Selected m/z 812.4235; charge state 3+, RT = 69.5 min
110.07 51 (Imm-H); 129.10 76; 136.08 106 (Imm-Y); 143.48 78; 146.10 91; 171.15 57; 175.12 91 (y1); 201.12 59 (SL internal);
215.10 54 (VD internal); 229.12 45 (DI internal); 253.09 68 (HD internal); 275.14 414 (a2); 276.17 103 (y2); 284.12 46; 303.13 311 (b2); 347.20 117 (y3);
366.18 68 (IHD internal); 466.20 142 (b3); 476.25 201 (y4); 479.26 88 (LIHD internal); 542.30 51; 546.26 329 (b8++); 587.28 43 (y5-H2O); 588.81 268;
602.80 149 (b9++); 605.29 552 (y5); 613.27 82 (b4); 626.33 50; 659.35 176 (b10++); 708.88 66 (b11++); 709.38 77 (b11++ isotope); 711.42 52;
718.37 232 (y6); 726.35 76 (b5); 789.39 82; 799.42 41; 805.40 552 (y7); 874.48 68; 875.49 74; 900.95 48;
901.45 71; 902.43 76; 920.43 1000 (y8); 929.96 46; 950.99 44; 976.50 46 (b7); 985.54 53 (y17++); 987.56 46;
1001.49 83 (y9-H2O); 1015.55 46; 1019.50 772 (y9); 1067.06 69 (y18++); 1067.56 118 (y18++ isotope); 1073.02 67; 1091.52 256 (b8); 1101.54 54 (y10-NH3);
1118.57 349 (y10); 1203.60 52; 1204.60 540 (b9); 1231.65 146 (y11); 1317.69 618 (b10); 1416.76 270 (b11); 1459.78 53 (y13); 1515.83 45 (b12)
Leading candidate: (+26.02)-EFYFLIHDILVVDSLEEATR
Confidence: 85%
Mods: an acetaldehyde adduct on the N-terminus; Monoisotopic mass: 2434.2420 Da; Intensity explained: 85%; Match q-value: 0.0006

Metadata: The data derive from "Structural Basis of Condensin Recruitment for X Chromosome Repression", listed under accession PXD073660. The sample material stems from Caenorhabditis elegans. Sample conditions: treatment: BS3 cross-linking; dose: 0.5 mM BS3; extract: in-gel trypsin digest of cross-linked bands. Protease for the digest: trypsin. Instrument: Orbitrap Ascend.